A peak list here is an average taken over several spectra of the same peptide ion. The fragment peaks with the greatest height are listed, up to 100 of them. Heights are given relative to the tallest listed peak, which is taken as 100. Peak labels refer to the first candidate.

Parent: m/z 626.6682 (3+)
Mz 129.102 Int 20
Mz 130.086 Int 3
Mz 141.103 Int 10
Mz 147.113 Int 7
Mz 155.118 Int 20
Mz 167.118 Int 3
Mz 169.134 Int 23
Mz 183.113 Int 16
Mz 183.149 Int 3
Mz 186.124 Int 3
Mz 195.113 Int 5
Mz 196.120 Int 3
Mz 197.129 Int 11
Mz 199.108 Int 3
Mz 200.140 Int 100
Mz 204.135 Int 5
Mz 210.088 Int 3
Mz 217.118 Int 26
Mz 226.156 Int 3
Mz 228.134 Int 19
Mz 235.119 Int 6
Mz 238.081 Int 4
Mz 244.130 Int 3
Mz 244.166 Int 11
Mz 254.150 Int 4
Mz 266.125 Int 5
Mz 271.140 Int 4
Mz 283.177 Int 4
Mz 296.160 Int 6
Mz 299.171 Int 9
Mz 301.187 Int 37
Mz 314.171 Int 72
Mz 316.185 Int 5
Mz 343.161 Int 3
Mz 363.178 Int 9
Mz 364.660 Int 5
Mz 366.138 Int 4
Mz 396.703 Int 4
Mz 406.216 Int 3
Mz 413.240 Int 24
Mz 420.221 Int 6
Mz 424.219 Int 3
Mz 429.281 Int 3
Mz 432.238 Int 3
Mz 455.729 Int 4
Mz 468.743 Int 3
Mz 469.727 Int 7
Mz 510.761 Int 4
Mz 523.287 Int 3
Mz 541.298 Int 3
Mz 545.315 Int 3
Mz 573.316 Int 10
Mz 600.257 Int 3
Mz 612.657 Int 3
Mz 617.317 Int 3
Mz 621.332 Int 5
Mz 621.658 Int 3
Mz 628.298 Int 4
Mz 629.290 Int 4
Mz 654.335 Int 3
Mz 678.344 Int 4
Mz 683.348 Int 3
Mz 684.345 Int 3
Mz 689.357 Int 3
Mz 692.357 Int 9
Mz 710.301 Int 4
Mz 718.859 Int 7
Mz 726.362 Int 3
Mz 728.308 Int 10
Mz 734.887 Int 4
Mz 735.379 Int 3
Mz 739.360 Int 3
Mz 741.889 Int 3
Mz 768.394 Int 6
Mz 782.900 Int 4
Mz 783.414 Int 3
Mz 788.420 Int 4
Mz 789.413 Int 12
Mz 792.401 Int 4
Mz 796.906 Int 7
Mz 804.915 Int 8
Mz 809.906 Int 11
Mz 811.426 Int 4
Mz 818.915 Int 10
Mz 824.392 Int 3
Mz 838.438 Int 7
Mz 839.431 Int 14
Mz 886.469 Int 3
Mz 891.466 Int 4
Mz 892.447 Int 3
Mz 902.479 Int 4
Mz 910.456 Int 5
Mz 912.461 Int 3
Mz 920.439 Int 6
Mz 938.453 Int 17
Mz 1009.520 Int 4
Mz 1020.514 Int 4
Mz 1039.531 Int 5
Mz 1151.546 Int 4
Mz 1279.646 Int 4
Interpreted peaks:
147.113  y1+
204.135  y2+
301.187  y3+
429.281  y4+
689.357  y6+
902.479  y8+
1039.531  y9+
692.357  y13++
741.889  y14++
299.171  b2+
789.413  b14++
129.102  y1-H2O+
130.086  y1-NH3+
186.124  y2-H2O+
283.177  y3-H2O+
683.348  y13-H2O++
838.438  y16-NH3++
621.332  b6-H2O+
Likeliest peptide: [+71.0371]-NIPVGSTVHNVEMKPGK (0.99)
PTMs: propionamide on the N-terminus | Molecular formula: C81H136N24O25S | Monoisotopic mass: 1876.9829 Da | Source protein: Large ribosomal subunit protein uL2 (rplB, P60422) | Stretches of unproven order: N1-I2, G5-V8, N10-V11, E12-M13

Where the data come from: Species sampled: Escherichia coli. These are HCD spectra.